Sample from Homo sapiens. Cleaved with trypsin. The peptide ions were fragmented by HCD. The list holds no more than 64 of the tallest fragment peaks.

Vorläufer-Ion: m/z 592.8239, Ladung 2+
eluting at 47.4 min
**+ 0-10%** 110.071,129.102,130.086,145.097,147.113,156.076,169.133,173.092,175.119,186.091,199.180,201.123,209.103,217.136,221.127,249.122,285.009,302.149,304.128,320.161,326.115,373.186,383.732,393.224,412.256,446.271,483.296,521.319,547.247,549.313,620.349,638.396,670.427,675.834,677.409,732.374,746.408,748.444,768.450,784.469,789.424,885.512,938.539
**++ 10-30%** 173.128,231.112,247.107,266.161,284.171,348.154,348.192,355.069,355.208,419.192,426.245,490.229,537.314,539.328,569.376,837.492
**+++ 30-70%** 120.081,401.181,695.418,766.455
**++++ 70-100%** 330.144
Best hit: [Acetyl]-GFTAAGVLAAHK
Match confidence: 99%
Other possibilities: none found
Modifications: acetylation on the N-terminus; Chemical formula: C54H85N15O15; Theoretical neutral mass: 1183.6350 Da; Protein match: Pyrroline-5-carboxylate reductase 1, mitochondrial (PYCR1, P32322); Organism: Homo sapiens; Residues the ladder does not order: G1-F2
Peaks accounted for:
147.113,y1
284.171,y2
355.208,y3
426.245,y4
539.328,y5
638.396,y6
695.418,y7
766.455,y8
383.732,y8 2+
837.492,y9
938.539,y10
247.107,b2
348.154,b3
419.192,b4
490.229,b5
547.247,b6
129.102,y1-H2O
130.086,y1-NH3
266.161,y2-H2O
330.144,b3-H2O
401.181,b4-H2O
320.161,a3
145.097,internal-TA-CO
173.092,internal-TA
209.103,internal-AH
221.127,internal-FT-CO
231.112,internal-FT-H2O
249.122,internal-FT
393.224,internal-LAAH
110.071,Imm-H
120.081,Imm-F